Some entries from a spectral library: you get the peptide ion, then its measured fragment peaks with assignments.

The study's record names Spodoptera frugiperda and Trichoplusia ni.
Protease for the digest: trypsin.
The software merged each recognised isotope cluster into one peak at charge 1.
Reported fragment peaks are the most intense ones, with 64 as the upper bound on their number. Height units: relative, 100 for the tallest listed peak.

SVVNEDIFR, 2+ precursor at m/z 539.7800
110.072: 20, 114.092: 7, 120.081: 46 imm(F), 129.102: 22, 130.087: 11,
133.043: 7, 136.076: 20, 141.102: 3, 147.113: 15, 157.134: 5,
158.092: 4 y1-NH3, 159.113: 100 a2, 169.097: 3 b2-H2O, 171.149: 9 internal VV-CO, 175.087: 3,
175.119: 32 y1, 183.113: 8, 185.071: 7, 187.108: 38 b2, 199.144: 4 internal VV,
200.139: 6, 201.124: 15 internal DI-CO, 209.090: 4, 214.119: 7 internal VN, 220.075: 4,
226.119: 4, 228.135: 6, 229.118: 18 internal DI, 233.165: 18 internal IF-CO, 244.093: 5 internal NE,
244.129: 4, 246.127: 3, 261.160: 9 internal IF, 263.140: 7, 267.115: 6,
277.118: 5, 300.156: 6, 305.160: 6 y2-NH3, 322.187: 9 y2, 343.161: 4 internal VNE,
355.161: 7, 359.118: 5 internal NED, 373.171: 15, 377.182: 18, 386.240: 3,
435.271: 23 y3, 458.189: 4 internal VNED, 476.262: 10, 488.199: 10, 514.299: 12,
533.277: 4 y4-NH3, 537.280: 3, 550.298: 13 y4, 588.265: 4, 651.375: 5,
668.305: 5, 679.342: 14 y5, 687.339: 3, 776.359: 9 y6-NH3, 793.384: 41 y6,
816.379: 7, 878.495: 4, 892.452: 47 y7, 963.449: 4
Confidence: 0.99

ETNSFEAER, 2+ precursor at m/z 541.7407
110.072: 77, 115.087: 10, 116.071: 9, 120.081: 35 imm(F), 129.066: 10,
129.102: 74, 130.087: 28, 136.076: 43, 140.071: 30, 141.066: 9,
141.102: 20, 145.097: 8, 147.113: 37, 156.076: 10, 157.134: 26,
158.081: 11, 158.093: 16 y1-NH3, 167.081: 24, 169.061: 8, 169.097: 11,
173.092: 12, 174.067: 9, 175.119: 100 y1, 184.072: 8, 185.092: 31,
185.128: 9, 186.087: 12, 187.144: 12, 189.087: 9, 195.075: 15,
197.091: 8, 202.082: 10, 203.102: 16 a2, 213.087: 24 b2-H2O, 216.098: 9,
226.118: 9, 267.116: 20, 269.124: 12, 272.173: 17, 283.105: 11,
287.135: 12 y2-NH3, 304.162: 13 y2, 309.118: 16, 327.130: 9 b3-H2O, 375.199: 53 y3,
396.151: 22, 431.239: 14, 486.228: 19 y4-H2O, 504.241: 68 y4, 516.209: 12,
544.321: 27, 651.309: 52 y5, 670.369: 10, 681.378: 32, 738.342: 44 y6,
778.417: 14, 782.426: 8, 835.359: 10 y7-NH3, 852.383: 39 y7, 897.452: 15,
968.518: 14, 981.511: 12, 1426.746: 21, 1525.772: 44
Confidence: 0.99

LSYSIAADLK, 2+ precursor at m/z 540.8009
110.072: 16, 119.050: 4, 120.081: 22, 125.108: 4, 129.103: 30 y1-H2O,
130.087: 13 y1-NH3, 133.043: 4, 136.076: 100 imm(Y), 141.102: 3, 147.113: 25 y1,
155.118: 6, 157.134: 3 internal IA-CO, 158.092: 3, 159.092: 7, 173.129: 36 a2,
175.119: 12, 183.113: 5 b2-H2O, 183.149: 3, 185.129: 3 internal IA, 185.165: 3,
187.144: 3, 191.118: 4, 199.108: 6, 201.124: 27 b2, 208.072: 3,
211.145: 3, 215.139: 4, 219.113: 3, 223.108: 12 internal SY-CO, 227.103: 7,
228.135: 4, 235.107: 8, 242.187: 3 y2-H2O, 249.160: 19, 251.102: 7 internal SY,
258.109: 11 internal AAD, 260.197: 29 y2, 263.103: 8, 272.160: 5 internal SIA, 278.154: 8,
284.125: 4, 288.203: 5, 320.125: 4, 343.197: 4 internal SIAA, 346.177: 6 b3-H2O,
358.162: 3, 371.192: 6 internal IAAD, 375.225: 12 y3, 433.207: 4 b4-H2O, 440.214: 4,
446.262: 9 y4, 458.225: 4, 517.299: 19 y5, 533.307: 3, 630.382: 9 y6,
670.334: 3, 717.415: 21 y7, 740.431: 9, 783.428: 3, 805.428: 11,
869.476: 7, 880.478: 11 y8, 966.528: 5, 967.512: 11 y9
Confidence: 0.99

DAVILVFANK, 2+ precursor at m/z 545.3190
110.072: 9, 120.081: 28 imm(F), 129.102: 36 y1-H2O, 130.086: 9 y1-NH3, 136.076: 22,
141.066: 6, 143.118: 6 internal AV-CO, 147.113: 17 y1, 157.097: 5, 159.077: 54 a2,
171.113: 4 internal AV, 175.119: 15, 183.056: 4, 183.113: 4, 185.165: 33 internal VI-CO,
187.071: 100 b2, 191.118: 3 internal FA-CO, 199.180: 13 internal IL-CO, 201.123: 10, 209.056: 6,
213.087: 5, 213.160: 26 internal VI, 215.139: 3, 219.113: 8 internal FA, 219.149: 7 internal VF-CO,
226.083: 5, 226.118: 13, 227.175: 21 internal IL, 229.117: 6, 241.118: 12,
243.147: 4 y2-H2O, 244.129: 12 y2-NH3, 247.144: 10 internal VF, 254.077: 10, 258.144: 9 a3,
261.156: 41 y2, 286.140: 72 b3, 297.155: 5, 302.114: 4, 315.166: 4 y3-NH3,
318.181: 7 internal VFA, 326.243: 17 internal VIL, 332.193: 34 y3, 333.155: 7 internal FAN, 334.138: 5,
360.229: 11 internal LVF, 399.224: 13 b4, 409.231: 6, 431.265: 10 internal LVFA, 462.234: 5 y4-NH3,
479.262: 44 y4, 543.362: 8, 578.330: 35 y5, 587.296: 9, 656.448: 7,
668.327: 3, 691.414: 44 y6, 700.380: 4, 705.391: 5, 804.497: 28 y7,
819.510: 9, 820.394: 5, 903.568: 4 y8, 990.525: 8
Confidence: 0.99